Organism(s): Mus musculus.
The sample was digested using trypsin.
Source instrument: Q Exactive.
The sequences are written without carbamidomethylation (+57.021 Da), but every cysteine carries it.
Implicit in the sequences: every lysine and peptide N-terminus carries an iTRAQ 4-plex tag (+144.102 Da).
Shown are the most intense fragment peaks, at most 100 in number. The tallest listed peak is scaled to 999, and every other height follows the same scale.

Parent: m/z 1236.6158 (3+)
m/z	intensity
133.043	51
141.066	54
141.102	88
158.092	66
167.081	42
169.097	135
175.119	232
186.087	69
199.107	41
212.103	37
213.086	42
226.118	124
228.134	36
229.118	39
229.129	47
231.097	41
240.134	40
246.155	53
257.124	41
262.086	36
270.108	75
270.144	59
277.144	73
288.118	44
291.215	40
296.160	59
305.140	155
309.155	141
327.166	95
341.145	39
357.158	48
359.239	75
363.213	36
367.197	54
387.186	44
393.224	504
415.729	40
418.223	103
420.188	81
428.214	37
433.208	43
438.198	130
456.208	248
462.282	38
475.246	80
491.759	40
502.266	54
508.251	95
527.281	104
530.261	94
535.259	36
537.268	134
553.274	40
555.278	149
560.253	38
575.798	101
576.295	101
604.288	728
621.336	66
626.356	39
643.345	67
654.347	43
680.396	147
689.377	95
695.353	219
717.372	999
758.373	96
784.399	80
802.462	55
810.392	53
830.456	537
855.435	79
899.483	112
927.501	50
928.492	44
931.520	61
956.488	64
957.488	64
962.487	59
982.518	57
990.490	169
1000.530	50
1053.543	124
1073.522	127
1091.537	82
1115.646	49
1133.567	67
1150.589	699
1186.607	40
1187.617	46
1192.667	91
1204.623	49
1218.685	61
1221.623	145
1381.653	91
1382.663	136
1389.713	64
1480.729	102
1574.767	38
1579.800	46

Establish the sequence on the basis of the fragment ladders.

The precursor's neutral mass is 3706.826 Da, given m/z 1236.6158 and charge 3+.

y ions read from the C-terminal end; the starting point is water plus a proton (19.018):
y1 175.119: +156.101 = R
y2 246.155: +71.036 = A
y3 393.224: +147.069 = F
y4 508.251: +115.027 = D
y5 621.336: +113.085 = L/I
y6 784.399: +163.063 = Y
y7 855.435: +71.036 = A
y8 956.488: +101.053 = T
y9 1053.543: +97.055 = P
y10 1150.589: +97.046 = P
y11 1221.623: +71.034 = A
y12 1381.653: +160.030 = C(+57.02)
y13 1480.729: +99.076 = V
y14 1579.800: +99.071 = V
The whole peptide (MH+) lies 2128.03 above the last y ion, matching a gap (residues unknown)

Beginning at a proton (1.007), read the b ions from the N-terminus:
b1 305.140: +304.133 = C(+57.02) with the terminal +144.10
b2 418.223: +113.083 = L/I
b3 475.246: +57.023 = G
b4 604.288: +129.042 = E
b5 717.372: +113.084 = L/I
b6 830.456: +113.084 = L/I
b7 990.490: +160.034 = C(+57.02)
b8 1091.537: +101.047 = T
b9 1204.623: +113.086 = L/I
b11 1389.713: +185.090 = a gap that could be A + N, or G + Q

The complement of y 1579.800 lies 739.33 from b 1389.713: a gap (residues unknown)

Reading, N- to C-terminus: CLGELLCTL<gap 185.090><gap 739.33>VVCAPPTAYLDFAR (unresolved stretches are given as masses). Leu and Ile weigh the same, so both are written L.

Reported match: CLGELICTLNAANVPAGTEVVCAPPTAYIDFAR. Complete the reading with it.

185.090: NA, 185.080 by calculation
739.33: ANVPAGTE, 739.350 by calculation
The peptide's calculated mass is 3706.828 Da.

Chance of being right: 0.99
Labelled peaks: immonium C(cam) 133.043, PA-CO internal 141.102, y(1)-NH3 158.092, PA internal 169.097, y(1) 175.119, NA internal 186.087, PT internal 199.107, TE-H2O internal 213.086, PAG internal 226.118, LN internal 228.134, EV internal 229.118, y(2)-NH3 229.129, TE internal 231.097, y(2) 246.155, NAA internal 257.124, CT internal 262.086, GTE-H2O internal 270.108, PTA internal 270.144, a(1) 277.144, GTE internal 288.118, PPT internal 296.160, b(1) 305.140, PAGT internal 327.166, APPT internal 367.197, GTEV internal 387.186, y(3) 393.224, b(2) 418.223, y(7)^2 428.214, PTAY internal 433.208, PAGTE internal 456.208, b(3) 475.246, y(4) 508.251, PPTAY internal 530.261, PAGTEV internal 555.278, y(10)^2 575.798, a(4) 576.295, b(4) 604.288, y(5) 621.336, PPTAYI internal 643.345, a(5) 689.377, b(5) 717.372, y(6) 784.399, a(6) 802.462, b(6) 830.456, y(7) 855.435, y(8) 956.488, y(8) iso1 957.488, a(7) 962.487, b(7) 990.490, y(9) 1053.543, b(8)-H2O 1073.522, b(8) 1091.537, y(10)-NH3 1133.567, y(10) 1150.589, b(9)-H2O 1186.607, b(9)-H2O iso1 1187.617, b(9) 1204.623, y(11) 1221.623, y(12) 1381.653, y(12) iso1 1382.663, b(11) 1389.713, y(13) 1480.729, b(13) 1574.767, y(14) 1579.800